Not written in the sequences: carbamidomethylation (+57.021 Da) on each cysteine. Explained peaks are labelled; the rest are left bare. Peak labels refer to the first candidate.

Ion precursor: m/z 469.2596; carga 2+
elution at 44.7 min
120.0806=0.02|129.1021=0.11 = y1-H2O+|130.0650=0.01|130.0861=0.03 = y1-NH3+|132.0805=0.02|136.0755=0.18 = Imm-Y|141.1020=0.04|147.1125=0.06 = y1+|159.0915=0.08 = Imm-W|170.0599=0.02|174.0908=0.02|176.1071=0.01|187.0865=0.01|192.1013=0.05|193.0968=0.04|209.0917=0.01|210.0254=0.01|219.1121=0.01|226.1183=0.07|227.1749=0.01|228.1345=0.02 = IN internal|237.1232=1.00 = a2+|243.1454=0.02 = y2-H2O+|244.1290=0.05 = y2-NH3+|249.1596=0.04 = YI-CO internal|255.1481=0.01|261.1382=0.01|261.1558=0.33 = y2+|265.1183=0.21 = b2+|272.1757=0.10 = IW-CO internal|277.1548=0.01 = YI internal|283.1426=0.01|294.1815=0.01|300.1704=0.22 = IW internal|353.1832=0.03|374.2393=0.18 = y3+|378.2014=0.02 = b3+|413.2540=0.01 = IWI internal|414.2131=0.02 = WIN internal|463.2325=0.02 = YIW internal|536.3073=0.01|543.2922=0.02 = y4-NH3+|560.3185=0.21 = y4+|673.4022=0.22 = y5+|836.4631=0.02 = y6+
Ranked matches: {"TYIWINK": "99%"}
Modified residues: none
Calculated mass: 936.5069 Da
Precursor error: -2.4 ppm
Intensity explained: 87%
Bonds covered: 6 of 6
Neutral mass: 936.505 Da
Order taken from the database: none

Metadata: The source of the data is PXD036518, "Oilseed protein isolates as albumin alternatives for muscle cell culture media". Experimental condition: organism: Brassica napus; material: rapeseed protein isolate; extract: alkaline extraction, acid precipitation, soluble at pH 7.2, ultrafiltration 3 kDa. Peptides were generated by digestion with trypsin. Acquisition: HCD on Orbitrap Exploris 480.